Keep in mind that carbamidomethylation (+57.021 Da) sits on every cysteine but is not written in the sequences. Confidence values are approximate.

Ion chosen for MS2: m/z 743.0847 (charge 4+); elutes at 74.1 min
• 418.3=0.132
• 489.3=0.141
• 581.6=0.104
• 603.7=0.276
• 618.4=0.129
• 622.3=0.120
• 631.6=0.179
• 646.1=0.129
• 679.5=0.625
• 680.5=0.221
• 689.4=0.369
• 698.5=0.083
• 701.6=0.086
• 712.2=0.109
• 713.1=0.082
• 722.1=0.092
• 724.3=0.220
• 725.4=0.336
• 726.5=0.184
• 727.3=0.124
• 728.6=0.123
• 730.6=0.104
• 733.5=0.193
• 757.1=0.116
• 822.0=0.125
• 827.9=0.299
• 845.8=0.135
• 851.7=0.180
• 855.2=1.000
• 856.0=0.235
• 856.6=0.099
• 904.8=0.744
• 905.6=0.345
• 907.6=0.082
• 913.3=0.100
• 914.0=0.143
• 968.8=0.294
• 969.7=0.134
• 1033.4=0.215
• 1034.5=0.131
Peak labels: 418.3 is y4, 489.3 is y5, 618.4 is y6, 733.5 is y7, 1034.5 is y10, 631.6 is y12^2, 757.1 is b13^2, 855.2 is b15^2, 904.8 is b16^2, 968.8 is b17^2, 689.4 is b18^3
Potential peptides:
#1 FPDREENAVHSTEPVVQEN[Deamidated]GDEAGEGR (prob. 0.70)
#2 FPDREEN[Deamidated]AVHSTEPVVQENGDEAGEGR (prob. 0.10)
Same sequence; the site is what is uncertain.
From protein: Vigilin (HDLBP, Q00341)
Residues: 909-935
Precursor neutral mass: 2968.310 Da

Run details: The sample material stems from Homo sapiens. enzyme=trypsin. Frag. method: CID. Low-resolution MS/MS; allow 0.5 m/z on fragment masses.